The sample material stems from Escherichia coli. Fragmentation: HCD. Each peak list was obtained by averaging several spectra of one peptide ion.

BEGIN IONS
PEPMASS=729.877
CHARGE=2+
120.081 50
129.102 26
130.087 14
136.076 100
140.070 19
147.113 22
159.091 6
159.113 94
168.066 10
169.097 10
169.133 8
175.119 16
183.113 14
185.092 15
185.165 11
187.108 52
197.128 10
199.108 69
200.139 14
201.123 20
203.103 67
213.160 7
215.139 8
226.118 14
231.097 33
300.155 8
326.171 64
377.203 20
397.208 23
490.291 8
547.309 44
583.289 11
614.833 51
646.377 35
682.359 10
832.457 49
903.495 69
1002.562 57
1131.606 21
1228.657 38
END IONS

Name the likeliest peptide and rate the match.
TEPEVAWVGLTEK
Estimated probability: 99%
Also possible: none found

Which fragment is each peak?
147.113  y(1)
377.203  y(3)
490.291  y(4)
547.309  y(5)
646.377  y(6)
832.457  y(7)
903.495  y(8)
1002.562  y(9)
1131.606  y(10)
1228.657  y(11)
614.833  y(11)^2+
231.097  b(2)
129.102  y(1)-H2O
130.087  y(1)-NH3
203.103  a(2)
300.155  a(3)
197.128  internal-LT-H2O
215.139  internal-LT
326.171  internal-PEV
397.208  internal-PEVA
583.289  internal-PEVAW
682.359  internal-PEVAWV
159.091  imm W

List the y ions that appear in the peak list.
y1, y3, y4, y5, y6, y7, y8, y9, y10 and y11.

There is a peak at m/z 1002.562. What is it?
Ion y(9) is the peak at m/z 1002.562: the last 9 residues (VAWVGLTEK), charge 1+.

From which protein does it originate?
Dihydrolipoyl dehydrogenase (lpdA, P0A9P0), residues 353 to 365.